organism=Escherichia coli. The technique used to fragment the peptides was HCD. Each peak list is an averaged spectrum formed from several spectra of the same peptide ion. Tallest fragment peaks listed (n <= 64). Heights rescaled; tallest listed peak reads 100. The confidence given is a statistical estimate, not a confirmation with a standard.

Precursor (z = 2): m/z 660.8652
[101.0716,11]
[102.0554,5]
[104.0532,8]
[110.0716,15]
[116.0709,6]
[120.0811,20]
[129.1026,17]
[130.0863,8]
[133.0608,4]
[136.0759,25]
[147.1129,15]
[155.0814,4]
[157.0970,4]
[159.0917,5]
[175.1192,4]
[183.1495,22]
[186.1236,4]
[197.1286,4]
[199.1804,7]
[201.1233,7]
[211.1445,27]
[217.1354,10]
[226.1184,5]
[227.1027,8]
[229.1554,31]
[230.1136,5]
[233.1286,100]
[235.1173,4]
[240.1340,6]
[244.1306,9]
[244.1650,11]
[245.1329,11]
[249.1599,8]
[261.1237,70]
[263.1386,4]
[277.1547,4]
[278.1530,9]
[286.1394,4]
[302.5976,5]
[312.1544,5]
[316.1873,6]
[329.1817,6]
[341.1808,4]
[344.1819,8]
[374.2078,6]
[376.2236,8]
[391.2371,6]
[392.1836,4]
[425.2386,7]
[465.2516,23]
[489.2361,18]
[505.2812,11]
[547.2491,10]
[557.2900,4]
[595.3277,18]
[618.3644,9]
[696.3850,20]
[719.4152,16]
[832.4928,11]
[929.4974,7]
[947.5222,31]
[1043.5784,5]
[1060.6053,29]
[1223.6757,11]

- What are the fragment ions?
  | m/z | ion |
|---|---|
| 147.1129 | y1 |
| 278.1530 | y2 |
| 391.2371 | y3 |
| 505.2812 | y4 |
| 618.3644 | y5 |
| 719.4152 | y6 |
| 832.4928 | y7 |
| 947.5222 | y8 |
| 1060.6053 | y9 |
| 1223.6757 | y10 |
| 261.1237 | b2 |
| 374.2078 | b3 |
| 489.2361 | b4 |
| 1043.5784 | b9 |
| 129.1026 | y1-H2O |
| 130.0863 | y1-NH3 |
| 233.1286 | a2 |
| 217.1354 | internal-LM-CO |
| 245.1329 | internal-LM |
| 249.1599 | internal-YI-CO |
| 277.1547 | internal-YI |
| 329.1817 | internal-TLN |
| 392.1836 | internal-YID |
| 104.0532 | Imm-M |
| 136.0759 | Imm-Y |

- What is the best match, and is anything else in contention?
  #1 PYIDITLNLMK (almost certain)

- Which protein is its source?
  3-phosphoshikimate 1-carboxyvinyltransferase (aroA, P0A6D3), residues 199 to 209.

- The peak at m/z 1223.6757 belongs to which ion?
  Peak at m/z 1223.6757, assigned y10: the last 10 residues (YIDITLNLMK), charge 1+.

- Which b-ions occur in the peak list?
  b2, b3, b4 and b9.

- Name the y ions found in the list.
  y1, y2, y3, y4, y5, y6, y7, y8, y9 and y10.